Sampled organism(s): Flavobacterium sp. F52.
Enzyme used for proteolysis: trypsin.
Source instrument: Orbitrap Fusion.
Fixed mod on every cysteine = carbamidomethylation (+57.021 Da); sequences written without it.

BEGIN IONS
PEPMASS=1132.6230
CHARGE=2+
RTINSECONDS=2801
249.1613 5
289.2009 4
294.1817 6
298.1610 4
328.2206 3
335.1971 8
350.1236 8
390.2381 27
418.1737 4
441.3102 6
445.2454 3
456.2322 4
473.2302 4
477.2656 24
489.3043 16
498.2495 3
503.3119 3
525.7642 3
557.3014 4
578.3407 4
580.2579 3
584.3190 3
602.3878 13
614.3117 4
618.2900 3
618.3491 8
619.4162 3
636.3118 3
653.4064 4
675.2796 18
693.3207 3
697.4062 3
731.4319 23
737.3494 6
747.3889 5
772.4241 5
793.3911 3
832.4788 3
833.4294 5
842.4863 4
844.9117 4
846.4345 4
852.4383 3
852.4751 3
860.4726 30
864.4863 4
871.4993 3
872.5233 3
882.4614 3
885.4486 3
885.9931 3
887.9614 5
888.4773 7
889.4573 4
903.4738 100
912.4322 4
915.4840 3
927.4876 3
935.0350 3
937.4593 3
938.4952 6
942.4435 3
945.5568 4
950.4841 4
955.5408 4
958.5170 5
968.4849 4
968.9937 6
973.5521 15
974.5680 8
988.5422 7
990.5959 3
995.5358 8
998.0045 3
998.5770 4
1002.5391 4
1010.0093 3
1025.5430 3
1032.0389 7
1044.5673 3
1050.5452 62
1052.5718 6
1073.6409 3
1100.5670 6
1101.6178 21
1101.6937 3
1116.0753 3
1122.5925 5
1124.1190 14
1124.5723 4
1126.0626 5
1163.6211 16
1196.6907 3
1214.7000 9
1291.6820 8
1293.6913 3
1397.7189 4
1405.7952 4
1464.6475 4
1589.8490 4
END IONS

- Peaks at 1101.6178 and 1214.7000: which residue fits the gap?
  The gap amounts to 113.0822; the matching residue is leucine or isoleucine (L/I) at residue mass 113.0841.

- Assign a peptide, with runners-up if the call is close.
  IYLVLEELQLFPETVAATSK - confident

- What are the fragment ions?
  y9 903.47, y10 1050.55, b7 860.47, b3 390.24, y5 477.27, b6 731.43, b9 1101.62, y11 1163.62, b4 489.30, b8 973.55, precursor-NH3++ 1124.12, b5 602.39, b10 1214.70, y3 335.20, y12 1291.68, y16++ 888.48, a2 249.16, b8-H2O 955.54, a8 945.56, a7 832.48, b10-H2O 1196.69